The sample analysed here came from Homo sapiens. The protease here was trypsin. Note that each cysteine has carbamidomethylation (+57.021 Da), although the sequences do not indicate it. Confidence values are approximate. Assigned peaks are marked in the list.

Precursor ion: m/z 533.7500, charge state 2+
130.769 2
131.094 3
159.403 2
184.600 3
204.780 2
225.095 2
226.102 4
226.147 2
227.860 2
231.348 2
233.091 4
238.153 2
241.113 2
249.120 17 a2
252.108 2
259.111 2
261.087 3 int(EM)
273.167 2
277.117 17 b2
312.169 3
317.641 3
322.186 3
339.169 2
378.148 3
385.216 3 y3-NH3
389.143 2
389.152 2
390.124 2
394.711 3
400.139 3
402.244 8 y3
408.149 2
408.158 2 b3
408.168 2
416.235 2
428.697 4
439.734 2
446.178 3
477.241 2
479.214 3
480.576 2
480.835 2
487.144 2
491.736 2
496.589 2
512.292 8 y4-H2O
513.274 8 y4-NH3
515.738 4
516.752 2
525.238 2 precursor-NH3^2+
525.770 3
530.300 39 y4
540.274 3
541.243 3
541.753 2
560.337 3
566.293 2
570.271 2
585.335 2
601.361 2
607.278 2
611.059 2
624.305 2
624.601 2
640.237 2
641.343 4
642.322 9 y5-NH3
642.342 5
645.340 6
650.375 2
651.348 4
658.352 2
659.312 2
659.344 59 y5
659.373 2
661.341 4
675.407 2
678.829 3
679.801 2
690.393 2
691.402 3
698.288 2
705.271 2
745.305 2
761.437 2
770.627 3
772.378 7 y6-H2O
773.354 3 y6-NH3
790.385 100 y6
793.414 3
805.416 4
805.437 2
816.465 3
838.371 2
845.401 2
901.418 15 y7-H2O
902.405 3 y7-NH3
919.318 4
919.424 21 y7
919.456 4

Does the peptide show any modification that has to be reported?
Negative.

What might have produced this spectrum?
FEMEQNLR
Chance of being right: 0.99
Next best: nothing close